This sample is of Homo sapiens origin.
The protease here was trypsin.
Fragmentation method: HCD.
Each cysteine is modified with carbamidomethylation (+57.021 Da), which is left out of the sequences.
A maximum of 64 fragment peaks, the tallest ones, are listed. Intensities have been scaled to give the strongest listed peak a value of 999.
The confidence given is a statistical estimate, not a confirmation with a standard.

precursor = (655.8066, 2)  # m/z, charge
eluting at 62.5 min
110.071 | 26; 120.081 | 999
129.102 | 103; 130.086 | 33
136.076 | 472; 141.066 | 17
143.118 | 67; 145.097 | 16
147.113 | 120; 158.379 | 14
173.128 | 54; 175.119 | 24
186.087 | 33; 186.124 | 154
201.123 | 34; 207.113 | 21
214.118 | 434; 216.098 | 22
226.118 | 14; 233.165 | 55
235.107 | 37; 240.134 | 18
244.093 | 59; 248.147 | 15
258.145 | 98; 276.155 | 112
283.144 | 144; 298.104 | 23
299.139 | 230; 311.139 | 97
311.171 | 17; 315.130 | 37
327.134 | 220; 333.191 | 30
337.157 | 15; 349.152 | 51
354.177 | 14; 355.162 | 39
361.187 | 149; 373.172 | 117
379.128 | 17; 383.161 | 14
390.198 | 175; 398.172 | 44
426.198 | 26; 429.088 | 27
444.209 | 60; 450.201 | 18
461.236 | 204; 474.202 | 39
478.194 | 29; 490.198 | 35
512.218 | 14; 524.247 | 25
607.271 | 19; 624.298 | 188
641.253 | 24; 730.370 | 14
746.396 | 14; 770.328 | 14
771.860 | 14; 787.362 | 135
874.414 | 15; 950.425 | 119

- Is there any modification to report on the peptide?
  Yes, it bears carbamylation on the N-terminus.

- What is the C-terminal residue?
  K = lysine.

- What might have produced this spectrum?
    (+43.01)-GLFYYYANEK: very high

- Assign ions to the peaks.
  - 120.081: imm F
- 129.102: y1-18
- 130.086: y1-17
- 136.076: imm Y
- 147.113: y1
- 186.087: internal AN
- 186.124: a2
- 207.113: internal YA-28
- 214.118: b2
- 216.098: internal NE-28
- 235.107: internal YA
- 244.093: internal NE
- 258.145: y2-18
- 276.155: y2
- 283.144: internal FY-28
- 299.139: internal YY-28
- 311.139: internal FY
- 315.130: internal ANE
- 327.134: internal YY
- 333.191: a3
- 349.152: internal YAN
- 361.187: b3
- 373.172: y3-17
- 390.198: y3
- 398.172: internal YYA
- 444.209: y4-17
- 461.236: y4
- 474.202: internal FYY
- 478.194: internal YANE
- 490.198: internal YYY
- 524.247: b4
- 607.271: y5-17
- 624.298: y5
- 770.328: y6-17
- 787.362: y6
- 950.425: y7

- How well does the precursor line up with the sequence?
  Theory gives m/z 655.8062; the error is then +0.6 ppm.